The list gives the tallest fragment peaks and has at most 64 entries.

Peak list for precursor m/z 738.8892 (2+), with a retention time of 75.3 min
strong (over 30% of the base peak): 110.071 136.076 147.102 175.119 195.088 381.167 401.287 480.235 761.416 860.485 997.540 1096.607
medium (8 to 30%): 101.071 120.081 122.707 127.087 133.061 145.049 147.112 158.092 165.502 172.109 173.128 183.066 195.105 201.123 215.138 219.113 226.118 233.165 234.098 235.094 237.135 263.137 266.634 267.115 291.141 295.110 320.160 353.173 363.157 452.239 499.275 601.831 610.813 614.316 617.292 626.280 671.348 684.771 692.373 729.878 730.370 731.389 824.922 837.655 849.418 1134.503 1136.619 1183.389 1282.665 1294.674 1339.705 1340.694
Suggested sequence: HGWVHVSTGDLLR
Confidence in the match: high
Lower-ranked matches: none
Modifications: none
Formula: C66H101N21O18
Matched intensity: 54%
Bonds covered: 8 of 12
Organism: Chlamydomonas reinhardtii
Precursor neutral mass: 1475.764 Da
What each peak is: 175.12 y1; 401.29 y3; 761.42 y7; 860.49 y8; 997.54 y9; 499.28 y9++; 1096.61 y10; 1339.71 y12; 195.09 b2; 381.17 b3; 480.24 b4; 617.29 b5; 158.09 y1-NH3; 363.16 b3-H2O; 353.17 a3; 452.24 a4; 729.88 parent-H2O++; 730.37 parent-NH3++; 237.14 internal VH; 110.07 imm(H)

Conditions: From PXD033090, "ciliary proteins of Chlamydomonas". Source organism: Chlamydomonas reinhardtii. The digest was prepared with trypsin. The instrument in this experiment was Q Exactive HF; ions were fragmented by HCD.